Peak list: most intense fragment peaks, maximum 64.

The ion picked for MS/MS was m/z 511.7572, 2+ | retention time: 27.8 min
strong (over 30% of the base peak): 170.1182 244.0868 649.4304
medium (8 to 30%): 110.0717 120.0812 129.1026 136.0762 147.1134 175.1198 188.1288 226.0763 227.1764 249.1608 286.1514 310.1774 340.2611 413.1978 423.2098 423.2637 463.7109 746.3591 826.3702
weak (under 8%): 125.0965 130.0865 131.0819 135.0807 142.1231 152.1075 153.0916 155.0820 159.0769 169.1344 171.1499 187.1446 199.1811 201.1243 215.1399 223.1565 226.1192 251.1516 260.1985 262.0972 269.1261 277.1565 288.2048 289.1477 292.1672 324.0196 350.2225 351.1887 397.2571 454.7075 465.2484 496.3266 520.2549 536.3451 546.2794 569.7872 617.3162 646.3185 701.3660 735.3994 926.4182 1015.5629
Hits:
- YIEAAWNR | 90%
Modifications: none
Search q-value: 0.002
Stretches of unproven order: Y1-I2, A5-N7
Assignments: [(136.0762, "immonium Y"), (746.3591, "y6"), (249.1608, "a2"), (175.1198, "y1"), (617.3162, "y5"), (277.1565, "b2"), (546.2794, "y4")]

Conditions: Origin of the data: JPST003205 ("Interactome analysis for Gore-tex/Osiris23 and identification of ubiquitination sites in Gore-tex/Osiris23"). Organism of origin: Drosophila melanogaster. The study asks how the ER protein Gore-tex/Osiris23 (Gox) drives nanopore formation in Drosophila olfactory hair cuticle through ER-phagy and endocytosis. Affinity purification mass spectrometry of tagged Gox expressed in S2 cells was used to find interacting proteins, and a PTM analysis mapped Gox ubiquitination sites. Sample details: strain: Schneider 2 (S2) cells; material: cultured cells; medium: Sf-900II serum-free medium. Digestion: trypsin.